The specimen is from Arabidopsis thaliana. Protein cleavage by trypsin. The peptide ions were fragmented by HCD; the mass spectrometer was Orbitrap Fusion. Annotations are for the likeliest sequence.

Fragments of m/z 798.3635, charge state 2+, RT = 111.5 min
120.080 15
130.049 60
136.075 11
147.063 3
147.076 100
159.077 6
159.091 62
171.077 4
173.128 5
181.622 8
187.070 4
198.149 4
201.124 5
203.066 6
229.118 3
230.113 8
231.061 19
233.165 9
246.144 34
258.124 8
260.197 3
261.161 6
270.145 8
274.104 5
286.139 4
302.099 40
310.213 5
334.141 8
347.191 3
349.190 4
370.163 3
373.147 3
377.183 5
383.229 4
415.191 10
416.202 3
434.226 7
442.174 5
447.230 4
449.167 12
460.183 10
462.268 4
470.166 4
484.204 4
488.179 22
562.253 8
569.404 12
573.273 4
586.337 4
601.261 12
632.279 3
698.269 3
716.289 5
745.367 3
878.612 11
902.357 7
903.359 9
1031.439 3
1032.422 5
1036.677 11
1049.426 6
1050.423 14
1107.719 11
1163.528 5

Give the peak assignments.
ion	m/z
imm(F)	120.080
y1-NH3	130.049
y1	147.076
DA-CO internal	159.077
imm(W)	159.091
IS-CO internal	173.128
DA internal	187.070
IS internal	201.124
a2	203.066
y2-NH3	229.118
b2	231.061
FI-CO internal	233.165
y2	246.144
AW internal	258.124
FI internal	261.161
a3	274.104
LDG internal	286.139
b3	302.099
GEF internal	334.141
y3	347.191
y4	434.226
DGEF internal	449.167
a4	460.183
b4-H2O	470.166
b4	488.179
b5	601.261
b6-H2O	698.269
b6	716.289
b8	902.357
b9	1049.426

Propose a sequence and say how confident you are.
{"DDAWLDGEFISTVQ": "99%"}

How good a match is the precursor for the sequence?
Calc. m/z 798.3648, error -1.7 ppm.

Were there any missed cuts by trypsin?
There are none.

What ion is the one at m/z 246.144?
The signal at m/z 246.144 corresponds to y2, namely the last 2 residues (VQ), charge 1+.

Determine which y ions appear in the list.
y1, y2, y3 and y4.